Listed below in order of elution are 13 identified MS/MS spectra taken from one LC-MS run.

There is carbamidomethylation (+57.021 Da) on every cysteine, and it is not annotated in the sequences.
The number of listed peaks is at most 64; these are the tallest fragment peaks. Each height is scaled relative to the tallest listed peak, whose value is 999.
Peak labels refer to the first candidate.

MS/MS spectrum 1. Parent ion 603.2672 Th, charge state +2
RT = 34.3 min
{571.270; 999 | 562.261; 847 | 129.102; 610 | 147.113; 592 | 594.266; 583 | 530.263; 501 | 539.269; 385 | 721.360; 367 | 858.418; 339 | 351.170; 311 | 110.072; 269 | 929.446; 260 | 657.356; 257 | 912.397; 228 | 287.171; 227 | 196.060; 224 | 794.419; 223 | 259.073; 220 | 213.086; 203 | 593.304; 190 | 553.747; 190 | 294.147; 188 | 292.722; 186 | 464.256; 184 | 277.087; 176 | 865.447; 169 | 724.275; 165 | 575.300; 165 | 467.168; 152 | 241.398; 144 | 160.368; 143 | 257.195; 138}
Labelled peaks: 147.113 (y1), 294.147 (y2), 351.170 (y3), 464.256 (y4), 593.304 (y5), 721.360 (y6), 858.418 (y7), 929.446 (y8), 277.087 (b2), 912.397 (b8), 129.102 (y1-H2O), 287.171 (y3-CH4SO), 657.356 (y6-CH4SO), 794.419 (y7-CH4SO), 213.086 (b2-CH4SO), 259.073 (b2-H2O), 467.168 (b4-H2O), 724.275 (b6-H2O), 571.270 (precursor-CH4SO^2), 594.266 (precursor-H2O^2), 110.072 (imm. H)
Assignment: EM(ox)AHQELGM(ox)K
Confidence: secure, 99%
Also possible: none close
Modifications: oxidation on M2 and oxidation on M9; Elemental formula: C48H80N14O18S2; Explained intensity: 69%; Bonds covered: 8 of 9; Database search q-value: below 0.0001; Order taken from the database: E1-M2

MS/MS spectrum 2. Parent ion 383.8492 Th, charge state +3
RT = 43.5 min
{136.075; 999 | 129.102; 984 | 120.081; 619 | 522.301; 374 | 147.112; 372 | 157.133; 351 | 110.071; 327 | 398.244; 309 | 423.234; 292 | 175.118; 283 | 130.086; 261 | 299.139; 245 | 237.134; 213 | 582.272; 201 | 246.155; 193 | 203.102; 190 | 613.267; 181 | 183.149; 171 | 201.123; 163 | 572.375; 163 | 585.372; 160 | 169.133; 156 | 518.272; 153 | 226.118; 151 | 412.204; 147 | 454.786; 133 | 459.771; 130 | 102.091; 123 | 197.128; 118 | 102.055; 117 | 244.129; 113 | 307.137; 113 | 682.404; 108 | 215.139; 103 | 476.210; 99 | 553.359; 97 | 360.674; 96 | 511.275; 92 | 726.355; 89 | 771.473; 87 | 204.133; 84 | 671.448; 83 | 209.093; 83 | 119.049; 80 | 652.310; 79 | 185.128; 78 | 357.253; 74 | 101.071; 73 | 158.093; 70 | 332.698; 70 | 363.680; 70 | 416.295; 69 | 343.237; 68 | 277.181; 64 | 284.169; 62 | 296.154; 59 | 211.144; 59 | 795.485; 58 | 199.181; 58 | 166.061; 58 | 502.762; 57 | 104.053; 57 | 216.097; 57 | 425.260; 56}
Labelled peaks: 175.118 (y1), 246.155 (y2), 476.210 (y4), 613.267 (y5), 307.137 (y5^2), 726.355 (y6), 363.680 (y6^2), 412.204 (y7^2), 158.093 (y1-NH3), 299.139 (a2), 110.071 (imm. H), 136.075 (imm. Y)
Assignment: YYPLHDDAR
Confidence: secure, 99%
Also possible: none close
Modifications: none; Elemental formula: C52H72N14O16; Explained intensity: 26%; Bonds covered: 6 of 8; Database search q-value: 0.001; Order taken from the database: none

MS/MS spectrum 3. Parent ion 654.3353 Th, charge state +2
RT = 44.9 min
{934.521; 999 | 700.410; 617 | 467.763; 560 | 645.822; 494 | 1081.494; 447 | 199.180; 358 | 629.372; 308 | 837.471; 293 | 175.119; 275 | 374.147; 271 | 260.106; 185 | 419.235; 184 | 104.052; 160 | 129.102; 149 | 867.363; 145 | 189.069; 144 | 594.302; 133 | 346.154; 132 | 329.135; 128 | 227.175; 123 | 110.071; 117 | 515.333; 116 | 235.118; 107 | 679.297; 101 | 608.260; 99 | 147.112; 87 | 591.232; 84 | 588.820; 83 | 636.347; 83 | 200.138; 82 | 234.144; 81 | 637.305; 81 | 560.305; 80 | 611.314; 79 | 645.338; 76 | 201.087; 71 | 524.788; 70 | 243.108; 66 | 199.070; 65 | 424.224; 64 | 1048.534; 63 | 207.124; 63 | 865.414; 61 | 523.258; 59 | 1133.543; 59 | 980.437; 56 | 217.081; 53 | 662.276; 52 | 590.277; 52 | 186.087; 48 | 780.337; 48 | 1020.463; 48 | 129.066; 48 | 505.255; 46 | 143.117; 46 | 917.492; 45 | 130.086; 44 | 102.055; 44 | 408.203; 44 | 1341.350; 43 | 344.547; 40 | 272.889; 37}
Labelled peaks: 175.119 (y1), 515.333 (y5), 629.372 (y6), 700.410 (y7), 837.471 (y8), 419.235 (y8^2), 934.521 (y9), 467.763 (y9^2), 524.788 (y10^2), 560.305 (y11^2), 588.820 (y12^2), 189.069 (b2), 260.106 (b3), 374.147 (b4), 608.260 (b6), 679.297 (b7), 1020.463 (b11), 1133.543 (b12), 917.492 (y9-NH3), 591.232 (b6-NH3), 662.276 (b7-NH3), 346.154 (a4), 645.338 (precursor-H2O^2), 645.822 (precursor-NH3^2), 129.066 (int(GA)), 186.087 (int(AN)), 199.180 (int(LL-CO)), 207.124 (int(PH-CO)), 227.175 (int(LL)), 235.118 (int(PH)), 243.108 (int(GAN)), 104.052 (imm. M), 110.071 (imm. H)
Assignment: MGANPHANGGLLR
Confidence: secure, 99%
Also possible: none close
Modifications: none; Elemental formula: C54H90N20O16S; Explained intensity: 73%; Bonds covered: 10 of 12; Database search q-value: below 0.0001; Order taken from the database: G9-L11

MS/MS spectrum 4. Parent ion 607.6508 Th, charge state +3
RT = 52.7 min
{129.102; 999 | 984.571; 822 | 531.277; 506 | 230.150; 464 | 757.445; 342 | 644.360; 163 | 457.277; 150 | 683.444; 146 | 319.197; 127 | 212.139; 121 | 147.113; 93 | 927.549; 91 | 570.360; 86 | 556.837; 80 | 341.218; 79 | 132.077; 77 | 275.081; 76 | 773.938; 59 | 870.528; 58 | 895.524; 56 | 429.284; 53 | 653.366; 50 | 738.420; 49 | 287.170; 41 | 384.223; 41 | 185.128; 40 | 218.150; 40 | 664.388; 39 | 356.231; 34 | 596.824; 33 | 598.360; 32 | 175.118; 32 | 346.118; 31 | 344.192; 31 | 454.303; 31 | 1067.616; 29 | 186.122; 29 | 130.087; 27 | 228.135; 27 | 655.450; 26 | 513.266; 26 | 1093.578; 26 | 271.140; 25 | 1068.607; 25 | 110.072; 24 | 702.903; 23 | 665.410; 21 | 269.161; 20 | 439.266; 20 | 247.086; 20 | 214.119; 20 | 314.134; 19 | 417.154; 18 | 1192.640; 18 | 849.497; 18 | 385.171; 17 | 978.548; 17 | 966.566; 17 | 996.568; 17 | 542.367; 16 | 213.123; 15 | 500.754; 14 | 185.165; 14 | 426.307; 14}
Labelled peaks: 175.118 (y1), 664.388 (y6), 849.497 (y8), 978.548 (y9), 1093.578 (y10), 1192.640 (y11), 596.824 (y11^2), 653.366 (y12^2), 702.903 (y13^2), 738.420 (y14^2), 773.938 (y15^2), 275.081 (b2), 346.118 (b3), 417.154 (b4), 644.360 (y12-H2O^2), 247.086 (a2), 110.072 (imm. H)
Assignment: NCAAVIVDEGKGPVVHR
Confidence: probable, 90%
Also possible: none close
Modifications: only the fixed ones; Elemental formula: C77H129N25O24S; Explained intensity: 12%; Bonds covered: 10 of 16; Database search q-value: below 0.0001; Order taken from the database: N1-C2, G10-K11, G12-H16
Likely also present: TKGGIIIPDTAK (2+, m/z 607.36): 147.113 (y1), 218.150 (y2), 230.150 (b2), 287.170 (b3), 319.197 (y3), 344.192 (b4), 457.277 (b5), 531.277 (y5), 570.360 (b6), 683.444 (b7), 757.445 (y7), 870.528 (y8), 895.524 (b9), 927.549 (y9), 984.571 (y10), 996.568 (b10)

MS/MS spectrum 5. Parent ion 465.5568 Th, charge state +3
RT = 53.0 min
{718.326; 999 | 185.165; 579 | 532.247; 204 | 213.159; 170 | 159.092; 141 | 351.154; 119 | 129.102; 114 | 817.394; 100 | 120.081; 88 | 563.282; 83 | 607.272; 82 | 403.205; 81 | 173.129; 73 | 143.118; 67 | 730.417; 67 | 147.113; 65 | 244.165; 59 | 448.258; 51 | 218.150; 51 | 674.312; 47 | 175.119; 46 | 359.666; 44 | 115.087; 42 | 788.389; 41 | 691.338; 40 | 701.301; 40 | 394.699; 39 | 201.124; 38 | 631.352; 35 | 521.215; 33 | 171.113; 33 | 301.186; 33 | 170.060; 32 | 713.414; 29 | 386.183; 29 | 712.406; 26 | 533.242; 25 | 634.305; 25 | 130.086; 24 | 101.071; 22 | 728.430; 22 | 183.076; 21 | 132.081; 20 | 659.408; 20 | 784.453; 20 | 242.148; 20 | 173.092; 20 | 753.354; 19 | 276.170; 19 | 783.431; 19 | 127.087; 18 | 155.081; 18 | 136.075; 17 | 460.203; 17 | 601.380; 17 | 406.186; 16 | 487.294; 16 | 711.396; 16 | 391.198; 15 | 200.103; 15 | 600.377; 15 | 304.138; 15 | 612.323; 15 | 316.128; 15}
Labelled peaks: 147.113 (y1), 244.165 (y2), 301.186 (y3), 448.258 (y4), 563.282 (y5), 691.338 (y6), 788.389 (y7), 394.699 (y7^2), 276.170 (b2), 391.198 (b3), 607.272 (b5), 304.138 (b5^2), 129.102 (y1-H2O), 130.086 (y1-NH3), 674.312 (y6-NH3), 386.183 (y7-NH3^2), 101.071 (imm. Q), 120.081 (imm. F)
Assignment: FKDTDPQDFGPK
Confidence: secure, 99%
Also possible: none close
Modifications: none; Elemental formula: C63H91N15O21; Explained intensity: 20%; Bonds covered: 9 of 11; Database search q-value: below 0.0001; Order taken from the database: F1-K2, T4-D5
Likely also present: LVWENNR (2+, m/z 465.74): 175.119 (y1), 213.159 (b2), 403.205 (y3), 532.247 (y4), 718.326 (y5), 817.394 (y6)

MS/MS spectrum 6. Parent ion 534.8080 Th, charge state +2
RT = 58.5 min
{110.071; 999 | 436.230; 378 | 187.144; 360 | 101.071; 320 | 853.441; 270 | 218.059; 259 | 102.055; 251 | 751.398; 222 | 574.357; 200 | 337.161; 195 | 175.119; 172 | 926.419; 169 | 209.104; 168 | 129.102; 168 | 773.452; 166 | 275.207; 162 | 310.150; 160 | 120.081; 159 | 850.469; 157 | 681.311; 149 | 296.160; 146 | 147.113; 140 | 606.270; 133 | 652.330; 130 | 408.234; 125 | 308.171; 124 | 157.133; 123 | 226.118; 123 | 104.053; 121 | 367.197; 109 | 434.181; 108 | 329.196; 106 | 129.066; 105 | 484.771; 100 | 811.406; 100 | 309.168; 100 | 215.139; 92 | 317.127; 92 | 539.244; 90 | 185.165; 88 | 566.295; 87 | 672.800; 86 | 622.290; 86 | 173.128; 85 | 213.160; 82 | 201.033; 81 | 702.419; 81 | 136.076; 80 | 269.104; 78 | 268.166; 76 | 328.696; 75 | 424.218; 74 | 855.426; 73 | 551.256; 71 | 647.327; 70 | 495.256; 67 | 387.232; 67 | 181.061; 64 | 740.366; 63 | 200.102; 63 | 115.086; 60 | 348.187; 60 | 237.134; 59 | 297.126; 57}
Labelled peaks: 147.113 (y1), 275.207 (y2), 574.357 (y5), 702.419 (y6), 773.452 (y7), 387.232 (y7^2), 296.160 (b3), 367.197 (b4), 495.256 (b5), 566.295 (b6), 129.102 (y1-H2O), 268.166 (a3), 101.071 (imm. Q)
Assignment: (pyro)-QAIAQAIDKK
Confidence: probable, 90%
Also possible: none close
Modifications: cyclisation to pyroglutamate on the N-terminus; Elemental formula: C47H81N13O15; Explained intensity: 20%; Bonds covered: 6 of 9; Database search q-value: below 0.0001; Order taken from the database: Q1-I3, I7-D8
Likely also present: GCVVIDGYGK (2+, m/z 534.26): 218.059 (b2), 317.127 (b3), 424.218 (y4), 539.244 (y5), 652.330 (y6), 751.398 (y7), 850.469 (y8)

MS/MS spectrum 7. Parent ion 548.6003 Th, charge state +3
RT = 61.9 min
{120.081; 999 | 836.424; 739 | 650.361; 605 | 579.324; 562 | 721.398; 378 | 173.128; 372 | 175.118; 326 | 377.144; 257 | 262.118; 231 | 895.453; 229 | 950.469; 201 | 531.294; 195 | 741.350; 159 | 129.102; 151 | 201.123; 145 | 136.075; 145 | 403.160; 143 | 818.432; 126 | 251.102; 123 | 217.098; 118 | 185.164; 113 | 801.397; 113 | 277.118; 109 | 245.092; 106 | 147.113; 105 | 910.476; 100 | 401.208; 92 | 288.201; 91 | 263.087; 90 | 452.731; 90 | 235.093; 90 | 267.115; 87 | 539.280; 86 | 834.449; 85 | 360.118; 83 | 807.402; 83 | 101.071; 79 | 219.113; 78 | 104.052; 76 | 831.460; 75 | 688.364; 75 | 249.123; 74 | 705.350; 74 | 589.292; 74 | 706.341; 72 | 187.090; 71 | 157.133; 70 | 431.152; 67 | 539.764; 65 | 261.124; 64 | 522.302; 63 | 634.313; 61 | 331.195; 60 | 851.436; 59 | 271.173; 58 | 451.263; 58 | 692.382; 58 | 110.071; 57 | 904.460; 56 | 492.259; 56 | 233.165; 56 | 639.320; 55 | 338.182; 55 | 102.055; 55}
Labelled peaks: 175.118 (y1), 639.320 (y5), 910.476 (y8), 263.087 (b2), 261.124 (y4-NH3^2), 235.093 (a2), 102.055 (imm. E), 104.052 (imm. M), 110.071 (imm. H)
Assignment: MMVGSEVATVTHPER
Confidence: probable, 90%
Also possible: none close
Modifications: none; Elemental formula: C68H114N20O23S2; Explained intensity: 10%; Bonds covered: 4 of 14; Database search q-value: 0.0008; Order taken from the database: V3-V7, A8-V10, T11-E14
Likely also present: FNDAAGALYR (2+, m/z 549.27): 262.118 (b2), 338.182 (y2), 377.144 (b3), 451.263 (y3), 522.302 (y4), 579.324 (y5), 650.361 (y6), 721.398 (y7), 836.424 (y8), 950.469 (y9)

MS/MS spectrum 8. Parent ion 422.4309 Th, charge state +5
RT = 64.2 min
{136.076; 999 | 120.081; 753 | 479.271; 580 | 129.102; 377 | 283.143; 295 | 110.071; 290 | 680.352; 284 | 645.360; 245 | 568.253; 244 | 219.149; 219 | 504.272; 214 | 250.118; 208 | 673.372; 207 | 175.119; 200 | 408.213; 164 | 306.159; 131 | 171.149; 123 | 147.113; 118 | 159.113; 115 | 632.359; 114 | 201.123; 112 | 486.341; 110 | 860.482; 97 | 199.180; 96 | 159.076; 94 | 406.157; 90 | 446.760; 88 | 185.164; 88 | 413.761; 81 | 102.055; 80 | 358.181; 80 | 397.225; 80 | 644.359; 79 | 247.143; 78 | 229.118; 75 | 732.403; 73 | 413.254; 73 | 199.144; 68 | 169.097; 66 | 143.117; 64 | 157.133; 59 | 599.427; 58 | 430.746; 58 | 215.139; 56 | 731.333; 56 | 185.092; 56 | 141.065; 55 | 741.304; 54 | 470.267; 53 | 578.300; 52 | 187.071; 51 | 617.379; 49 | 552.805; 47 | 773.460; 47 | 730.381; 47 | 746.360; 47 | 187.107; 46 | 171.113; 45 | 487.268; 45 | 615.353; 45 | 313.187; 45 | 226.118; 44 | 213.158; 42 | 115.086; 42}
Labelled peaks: 175.119 (y1), 680.352 (y5), 397.225 (y6^2), 446.760 (y7^2), 504.272 (y8^2), 673.372 (y12^2), 247.143 (b2), 219.149 (a2), 226.118 (int(PGA)), 110.071 (imm. H), 120.081 (imm. F)
Assignment: FVADTTKPGALDVIRPHDR
Confidence: probable, 90%
Also possible: none close
Modifications: none; Elemental formula: C93H150N28O28; Explained intensity: 28%; Bonds covered: 7 of 18; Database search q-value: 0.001; Order taken from the database: F1-V2, A3-K7, P8-L11, R15-D18

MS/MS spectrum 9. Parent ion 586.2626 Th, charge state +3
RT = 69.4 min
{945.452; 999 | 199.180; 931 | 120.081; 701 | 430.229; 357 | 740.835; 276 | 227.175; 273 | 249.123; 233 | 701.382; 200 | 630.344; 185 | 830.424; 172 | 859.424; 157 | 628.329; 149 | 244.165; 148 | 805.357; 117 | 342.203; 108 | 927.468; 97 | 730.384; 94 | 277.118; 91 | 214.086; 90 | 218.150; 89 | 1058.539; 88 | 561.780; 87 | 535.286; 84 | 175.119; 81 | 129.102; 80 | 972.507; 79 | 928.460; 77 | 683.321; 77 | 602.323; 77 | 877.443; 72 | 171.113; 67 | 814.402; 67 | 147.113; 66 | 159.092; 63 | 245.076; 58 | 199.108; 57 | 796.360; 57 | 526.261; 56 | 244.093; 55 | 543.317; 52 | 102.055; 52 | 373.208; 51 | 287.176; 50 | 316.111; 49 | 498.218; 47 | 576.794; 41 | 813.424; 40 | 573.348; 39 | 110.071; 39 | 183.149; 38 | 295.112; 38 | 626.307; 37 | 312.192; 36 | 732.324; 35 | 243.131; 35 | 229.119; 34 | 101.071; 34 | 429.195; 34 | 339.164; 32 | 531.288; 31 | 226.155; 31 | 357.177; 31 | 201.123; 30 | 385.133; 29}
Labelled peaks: 175.119 (y1), 573.348 (y4), 287.176 (y4^2), 526.261 (y8^2), 561.780 (y9^2), 626.307 (y10^2), 683.321 (y11^2), 740.835 (y12^2), 805.357 (y13^2), 277.118 (b2), 732.324 (y12-NH3^2), 249.123 (a2), 102.055 (imm. E), 120.081 (imm. F)
Assignment: FEDNEATFDDLRER
Confidence: secure, 99%
Also possible: none close
Modifications: none; Elemental formula: C74H109N21O29; Explained intensity: 25%; Bonds covered: 8 of 13; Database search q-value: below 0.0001; Order taken from the database: T7-D10, L11-E13
Likely also present: LIDEASLPDAK (2+, m/z 586.31): 147.113 (y1), 218.150 (y2), 227.175 (b2), 342.203 (b3), 430.229 (y4), 543.317 (y5), 630.344 (y6), 701.382 (y7), 830.424 (y8), 945.452 (y9), 1058.539 (y10)

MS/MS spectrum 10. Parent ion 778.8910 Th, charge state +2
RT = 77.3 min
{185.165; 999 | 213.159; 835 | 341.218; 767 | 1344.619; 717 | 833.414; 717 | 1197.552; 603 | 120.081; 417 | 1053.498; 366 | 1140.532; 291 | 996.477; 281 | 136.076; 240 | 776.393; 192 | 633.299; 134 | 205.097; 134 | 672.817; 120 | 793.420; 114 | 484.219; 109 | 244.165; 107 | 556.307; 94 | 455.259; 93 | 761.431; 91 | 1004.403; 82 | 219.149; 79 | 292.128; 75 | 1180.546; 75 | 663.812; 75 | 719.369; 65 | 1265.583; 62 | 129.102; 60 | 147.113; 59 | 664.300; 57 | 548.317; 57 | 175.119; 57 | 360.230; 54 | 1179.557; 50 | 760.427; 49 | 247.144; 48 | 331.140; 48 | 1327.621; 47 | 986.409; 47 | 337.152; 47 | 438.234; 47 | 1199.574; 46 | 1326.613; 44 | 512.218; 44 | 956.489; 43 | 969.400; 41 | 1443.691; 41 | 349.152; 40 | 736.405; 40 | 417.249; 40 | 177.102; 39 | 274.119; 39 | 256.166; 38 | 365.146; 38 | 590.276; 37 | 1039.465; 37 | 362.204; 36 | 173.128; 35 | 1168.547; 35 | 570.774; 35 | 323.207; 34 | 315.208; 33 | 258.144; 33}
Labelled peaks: 147.113 (y1), 244.165 (y2), 341.218 (y3), 455.259 (y4), 556.307 (y5), 719.369 (y6), 776.393 (y7), 833.414 (y8), 996.477 (y9), 1053.498 (y10), 1140.532 (y11), 570.774 (y11^2), 1197.552 (y12), 1344.619 (y13), 672.817 (y13^2), 1443.691 (y14), 213.159 (b2), 360.230 (b3), 417.249 (b4), 129.102 (y1-H2O), 323.207 (y3-H2O), 438.234 (y4-NH3), 590.276 (y12-H2O^2), 1326.613 (y13-H2O), 663.812 (y13-H2O^2), 664.300 (y13-NH3^2), 185.165 (a2), 177.102 (int(FG-CO)), 205.097 (int(FG)), 219.149 (int(VF-CO)), 247.144 (int(VF)), 274.119 (int(FGS-H2O)), 292.128 (int(FGS)), 349.152 (int(FGSG)), 365.146 (int(GSGY)), 120.081 (imm. F), 136.076 (imm. Y), 1327.621 (y13-H2O iso1)
Assignment: IVFGSGYGGYTNPPK
Confidence: secure, 99%
Also possible: none close
Modifications: none; Elemental formula: C73H105N17O21; Explained intensity: 84%; Bonds covered: 14 of 14; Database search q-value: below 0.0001; Order taken from the database: none

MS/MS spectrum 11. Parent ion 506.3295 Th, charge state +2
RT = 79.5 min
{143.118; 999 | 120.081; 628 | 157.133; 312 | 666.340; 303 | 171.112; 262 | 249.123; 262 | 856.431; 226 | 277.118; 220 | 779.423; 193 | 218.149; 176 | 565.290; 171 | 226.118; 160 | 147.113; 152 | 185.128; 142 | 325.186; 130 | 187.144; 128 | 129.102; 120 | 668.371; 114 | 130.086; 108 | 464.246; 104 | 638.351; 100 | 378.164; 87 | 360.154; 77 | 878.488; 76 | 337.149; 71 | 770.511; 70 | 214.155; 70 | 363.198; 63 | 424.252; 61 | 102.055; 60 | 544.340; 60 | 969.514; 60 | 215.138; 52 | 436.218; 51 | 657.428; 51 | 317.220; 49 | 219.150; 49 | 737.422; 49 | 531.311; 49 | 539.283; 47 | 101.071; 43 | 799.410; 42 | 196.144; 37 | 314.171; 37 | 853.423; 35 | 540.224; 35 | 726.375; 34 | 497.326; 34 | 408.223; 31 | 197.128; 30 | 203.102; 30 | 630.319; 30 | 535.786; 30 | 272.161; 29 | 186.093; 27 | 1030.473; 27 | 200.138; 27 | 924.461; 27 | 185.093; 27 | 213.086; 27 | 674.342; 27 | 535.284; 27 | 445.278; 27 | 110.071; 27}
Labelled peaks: 147.113 (y1), 218.149 (y2), 317.220 (y3), 445.278 (y4), 544.340 (y5), 657.428 (y6), 770.511 (y7), 129.102 (y1-H2O), 130.086 (y1-NH3), 200.138 (y2-H2O), 101.071 (a1), 214.155 (a2), 497.326 (precursor-H2O^2), 219.150 (y2 iso1)
Assignment: QILLVQVAK
Confidence: probable, 90%
Also possible: none close
Modifications: none; Elemental formula: C47H86N12O12; Explained intensity: 15%; Bonds covered: 7 of 8; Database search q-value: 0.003; Order taken from the database: Q1-I2
Likely also present: AIEPQVVITTTTSR (3+, m/z 505.95): 185.128 (b2), 314.171 (b3), 363.198 (y3), 464.246 (y4), 539.283 (b5), 565.290 (y5), 638.351 (b6), 666.340 (y6), 737.422 (b7), 779.423 (y7), 878.488 (y8)

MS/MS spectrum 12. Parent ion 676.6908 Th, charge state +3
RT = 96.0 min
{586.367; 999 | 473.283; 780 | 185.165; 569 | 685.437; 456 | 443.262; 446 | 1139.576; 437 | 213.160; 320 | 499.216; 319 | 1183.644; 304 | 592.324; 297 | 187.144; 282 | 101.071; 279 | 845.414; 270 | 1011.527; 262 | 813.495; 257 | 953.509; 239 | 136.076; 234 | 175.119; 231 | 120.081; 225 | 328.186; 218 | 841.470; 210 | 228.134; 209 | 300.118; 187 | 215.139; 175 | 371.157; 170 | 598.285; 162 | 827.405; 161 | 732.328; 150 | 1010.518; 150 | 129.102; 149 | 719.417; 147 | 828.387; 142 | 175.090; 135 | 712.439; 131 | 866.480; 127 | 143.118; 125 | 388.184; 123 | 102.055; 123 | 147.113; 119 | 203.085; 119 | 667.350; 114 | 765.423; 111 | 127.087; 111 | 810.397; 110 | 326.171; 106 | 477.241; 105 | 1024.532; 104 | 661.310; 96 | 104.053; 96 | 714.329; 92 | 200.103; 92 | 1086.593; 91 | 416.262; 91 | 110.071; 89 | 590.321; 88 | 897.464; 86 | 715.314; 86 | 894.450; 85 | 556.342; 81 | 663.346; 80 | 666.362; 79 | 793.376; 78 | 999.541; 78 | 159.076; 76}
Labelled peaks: 175.119 (y1), 416.262 (y4), 473.283 (y5), 586.367 (y6), 685.437 (y7), 813.495 (y8), 1086.593 (y11), 1183.644 (y12), 592.324 (y12^2), 203.085 (b2), 732.328 (b8), 845.414 (b9), 714.329 (b8-H2O), 715.314 (b8-NH3), 827.405 (b9-H2O), 828.387 (b9-NH3), 175.090 (a2), 228.134 (int(GAV)), 300.118 (int(PSD)), 371.157 (int(PSDA)), 388.184 (int(ATTN)), 499.216 (int(PSDAQ)), 598.285 (int(PSDAQV)), 101.071 (imm. Q), 104.053 (imm. M)
Assignment: AMATTNAALPSDAQVIGAVAR
Confidence: secure, 99%
Also possible: none close
Modifications: none; Elemental formula: C85H146N26O29S; Explained intensity: 49%; Bonds covered: 10 of 20; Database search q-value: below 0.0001; Order taken from the database: A1-M2, A3-A8, S11-A13, A18-A20

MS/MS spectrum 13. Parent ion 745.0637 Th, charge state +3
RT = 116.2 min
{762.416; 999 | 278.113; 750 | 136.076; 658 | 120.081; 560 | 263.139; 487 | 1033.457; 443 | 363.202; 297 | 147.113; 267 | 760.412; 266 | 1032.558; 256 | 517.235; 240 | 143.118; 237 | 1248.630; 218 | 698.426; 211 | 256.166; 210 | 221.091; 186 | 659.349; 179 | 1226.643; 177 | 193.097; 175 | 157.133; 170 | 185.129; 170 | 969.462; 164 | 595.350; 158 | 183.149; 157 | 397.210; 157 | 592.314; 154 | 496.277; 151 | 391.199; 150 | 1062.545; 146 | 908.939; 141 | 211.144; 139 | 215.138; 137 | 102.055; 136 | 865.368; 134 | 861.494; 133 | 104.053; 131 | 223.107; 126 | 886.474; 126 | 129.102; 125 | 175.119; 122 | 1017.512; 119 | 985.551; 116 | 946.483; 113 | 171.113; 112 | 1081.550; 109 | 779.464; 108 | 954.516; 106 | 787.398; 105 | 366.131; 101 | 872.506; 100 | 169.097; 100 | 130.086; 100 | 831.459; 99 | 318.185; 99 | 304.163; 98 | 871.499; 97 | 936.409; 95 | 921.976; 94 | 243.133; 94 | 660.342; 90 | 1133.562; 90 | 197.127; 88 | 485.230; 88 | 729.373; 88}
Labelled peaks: 147.113 (y1), 592.314 (y5), 762.416 (y7), 861.494 (y8), 1032.558 (y10), 1248.630 (y12), 921.976 (y18^2), 221.091 (b2), 278.113 (b3), 391.199 (b4), 787.398 (b8), 886.474 (b9), 985.551 (b10), 129.102 (y1-H2O), 130.086 (y1-NH3), 698.426 (y7-CH4SO), 193.097 (a2), 363.202 (a4), 397.210 (int(PIGE)), 496.277 (int(PIGEV)), 595.350 (int(PIGEVV)), 102.055 (imm. E), 104.053 (imm. M), 136.076 (imm. Y)
Assignment: GYGLPIGEVVSEGNVGLM(ox)QAVK
Confidence: probable, 90%
Also possible: none close
Modifications: oxidation on M18; Elemental formula: C98H161N25O32S; Explained intensity: 48%; Bonds covered: 11 of 21; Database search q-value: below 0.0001; Order taken from the database: G1-Y2, P5-E8, S11-E12, G13-N14, G16-L17, M18-V21

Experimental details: FASP (pure cultures, matrix 1) or S-Trap (matrices 2, 3) lysis and tryptic digestion, C18 desalting; peptides mixed at defined ratios; 1 µg on 75 cm C18 nanoLC, 140 min gradient, Orbitrap Exploris 480 DDA top15. The protein sample was treated with trypsin for digestion. MS2 spectra: HCD, acquired on Orbitrap Exploris 480.